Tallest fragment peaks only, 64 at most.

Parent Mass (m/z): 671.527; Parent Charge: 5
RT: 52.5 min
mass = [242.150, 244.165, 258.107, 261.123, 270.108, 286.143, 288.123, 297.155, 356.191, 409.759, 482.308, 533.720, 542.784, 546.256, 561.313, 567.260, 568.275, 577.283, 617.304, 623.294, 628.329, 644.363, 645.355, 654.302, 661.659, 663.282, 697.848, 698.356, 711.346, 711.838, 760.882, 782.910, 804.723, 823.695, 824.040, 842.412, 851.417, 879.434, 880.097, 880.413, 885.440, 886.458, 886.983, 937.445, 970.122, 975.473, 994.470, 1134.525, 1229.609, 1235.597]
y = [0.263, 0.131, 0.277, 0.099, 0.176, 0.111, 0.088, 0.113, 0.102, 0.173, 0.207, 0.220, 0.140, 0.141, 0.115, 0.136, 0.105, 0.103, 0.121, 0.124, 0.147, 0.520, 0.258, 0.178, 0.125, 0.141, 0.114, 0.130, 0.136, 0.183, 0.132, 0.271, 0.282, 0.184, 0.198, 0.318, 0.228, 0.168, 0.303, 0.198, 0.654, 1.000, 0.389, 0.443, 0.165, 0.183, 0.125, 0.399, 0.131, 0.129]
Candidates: {"AADTANGVELEAPRQEPSFHVSSWEKEGSPK": 0.90}
Chemical formula: C145H221N41O51; Share of listed intensity explained: 33%; Cleavages seen: 12 of 30; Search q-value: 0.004; Source protein: Proline-rich coiled-coil 2B (Prrc2b, F8WHT3)
Fragment ions: y2 244.165; y6 645.355; y10 1134.525; y11 2+ 617.304; y15 2+ 851.417; y21 3+ 804.723; y22 3+ 842.412; y23 3+ 885.440; y25 3+ 937.445; y26 3+ 975.473; b3 258.107; b14 2+ 698.356; y6-NH3 628.329

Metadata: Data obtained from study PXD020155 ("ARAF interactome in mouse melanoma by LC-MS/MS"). Biological source: Mus musculus. The protease here was trypsin. Instrument: Q Exactive HF-X, HCD.